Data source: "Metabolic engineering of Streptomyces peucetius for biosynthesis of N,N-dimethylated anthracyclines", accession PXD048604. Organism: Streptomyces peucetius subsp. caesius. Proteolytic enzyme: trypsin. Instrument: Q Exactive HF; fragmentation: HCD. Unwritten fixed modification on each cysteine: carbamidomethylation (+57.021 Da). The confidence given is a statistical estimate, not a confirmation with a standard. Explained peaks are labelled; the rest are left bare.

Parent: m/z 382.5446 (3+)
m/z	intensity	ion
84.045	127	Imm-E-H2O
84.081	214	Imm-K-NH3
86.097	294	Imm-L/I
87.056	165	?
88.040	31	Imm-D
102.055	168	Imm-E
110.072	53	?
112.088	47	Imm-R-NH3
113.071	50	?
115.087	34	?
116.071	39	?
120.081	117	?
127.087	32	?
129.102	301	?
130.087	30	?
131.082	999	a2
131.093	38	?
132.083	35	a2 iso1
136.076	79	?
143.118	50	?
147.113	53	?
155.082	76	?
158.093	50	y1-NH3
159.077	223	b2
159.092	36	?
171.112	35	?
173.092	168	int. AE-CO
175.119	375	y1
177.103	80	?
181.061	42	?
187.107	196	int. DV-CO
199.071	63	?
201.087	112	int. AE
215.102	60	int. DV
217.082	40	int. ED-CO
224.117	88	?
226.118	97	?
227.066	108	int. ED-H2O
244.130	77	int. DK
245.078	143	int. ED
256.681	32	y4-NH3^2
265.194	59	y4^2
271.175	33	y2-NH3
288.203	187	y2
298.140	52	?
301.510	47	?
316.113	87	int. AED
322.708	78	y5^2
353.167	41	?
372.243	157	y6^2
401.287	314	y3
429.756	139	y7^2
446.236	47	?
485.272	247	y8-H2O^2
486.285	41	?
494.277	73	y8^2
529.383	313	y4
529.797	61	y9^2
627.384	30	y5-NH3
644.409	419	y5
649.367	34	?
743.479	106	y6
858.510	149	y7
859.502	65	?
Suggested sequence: SAEDVDKLLR
Certainty: 99%
Modified residues: none | Formula: C48H84N14O18 | Monoisotopic mass: 1144.6088 Da | Precursor error: +2.8 ppm | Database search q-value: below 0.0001 | Protein: Imidazole glycerol phosphate synthase subunit HisF (hisF, A0ABY6I3N0) | Organism: Streptomyces peucetius | Observed mass: 1144.612 Da | Residues the ladder does not order: none